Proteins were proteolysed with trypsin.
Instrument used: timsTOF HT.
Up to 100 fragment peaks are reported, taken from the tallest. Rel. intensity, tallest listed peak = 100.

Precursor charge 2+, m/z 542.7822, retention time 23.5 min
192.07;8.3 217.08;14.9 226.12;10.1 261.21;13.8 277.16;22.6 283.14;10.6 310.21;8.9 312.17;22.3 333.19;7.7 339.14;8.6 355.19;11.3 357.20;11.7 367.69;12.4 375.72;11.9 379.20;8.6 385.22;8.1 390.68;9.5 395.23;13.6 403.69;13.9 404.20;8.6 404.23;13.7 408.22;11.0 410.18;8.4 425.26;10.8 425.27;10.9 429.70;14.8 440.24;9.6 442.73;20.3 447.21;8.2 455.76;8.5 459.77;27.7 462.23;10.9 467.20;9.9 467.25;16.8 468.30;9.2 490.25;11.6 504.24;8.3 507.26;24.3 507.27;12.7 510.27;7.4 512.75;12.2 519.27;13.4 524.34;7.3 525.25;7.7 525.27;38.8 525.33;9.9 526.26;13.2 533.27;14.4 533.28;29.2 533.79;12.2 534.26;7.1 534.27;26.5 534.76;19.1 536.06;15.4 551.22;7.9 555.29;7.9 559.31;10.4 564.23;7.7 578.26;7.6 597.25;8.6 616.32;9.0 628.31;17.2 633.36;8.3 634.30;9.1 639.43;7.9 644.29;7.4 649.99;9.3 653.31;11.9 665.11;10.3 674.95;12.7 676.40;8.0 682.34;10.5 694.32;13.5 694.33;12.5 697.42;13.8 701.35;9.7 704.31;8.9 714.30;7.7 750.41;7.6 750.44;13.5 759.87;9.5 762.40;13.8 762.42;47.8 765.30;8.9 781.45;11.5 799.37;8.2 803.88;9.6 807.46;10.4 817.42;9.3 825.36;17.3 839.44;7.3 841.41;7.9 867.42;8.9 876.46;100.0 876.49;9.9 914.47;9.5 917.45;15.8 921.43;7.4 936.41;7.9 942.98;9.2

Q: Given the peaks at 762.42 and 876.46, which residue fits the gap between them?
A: The interval measures 114.04 and matches asparagine (N), residue mass 114.04.

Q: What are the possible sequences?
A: AHNSGINMIK (0.99)

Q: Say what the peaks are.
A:
m/z 762.42: y7
m/z 876.46: y8
m/z 507.26: y9²⁺
m/z 410.18: b4
m/z 467.20: b5
m/z 694.33: b7
m/z 825.36: b8
m/z 921.43: b9-NH3
m/z 534.27: precursor-NH3²⁺

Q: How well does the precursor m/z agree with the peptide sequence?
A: Theoretical m/z = 542.7820, thus error = +0.3 ppm.